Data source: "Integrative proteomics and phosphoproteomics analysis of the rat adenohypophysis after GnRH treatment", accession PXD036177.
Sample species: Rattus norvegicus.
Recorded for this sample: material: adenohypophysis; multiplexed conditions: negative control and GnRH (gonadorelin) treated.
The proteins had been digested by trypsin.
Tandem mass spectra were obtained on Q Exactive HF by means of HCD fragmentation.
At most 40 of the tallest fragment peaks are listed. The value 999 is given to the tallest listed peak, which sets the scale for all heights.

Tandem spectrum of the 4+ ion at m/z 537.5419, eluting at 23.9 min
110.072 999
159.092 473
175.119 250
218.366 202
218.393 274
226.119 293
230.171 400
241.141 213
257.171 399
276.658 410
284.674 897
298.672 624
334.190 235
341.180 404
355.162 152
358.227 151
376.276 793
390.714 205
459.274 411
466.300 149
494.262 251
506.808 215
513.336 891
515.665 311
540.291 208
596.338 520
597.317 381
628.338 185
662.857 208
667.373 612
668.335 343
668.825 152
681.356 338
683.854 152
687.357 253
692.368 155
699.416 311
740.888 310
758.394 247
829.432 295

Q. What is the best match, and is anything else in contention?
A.
1) [TMT6plex]-QTHAPQEEQGLWHK[TMT6plex] [0.99]

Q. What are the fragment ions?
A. 376.276 = y1; 513.336 = y2; 257.171 = y2++; 699.416 = y3; 628.338 = y8++; 692.368 = y9++; 740.888 = y10++; 494.262 = y10+++; 597.317 = y13+++; 358.227 = b1; 459.274 = b2; 596.338 = b3; 298.672 = b3++; 667.373 = b4; 334.190 = b4++; 668.335 = b10++; 683.854 = y9-NH3++; 226.119 = internal PQ; 355.162 = internal PQE; 110.072 = immonium H; 159.092 = immonium W; 230.171 = cleaved tag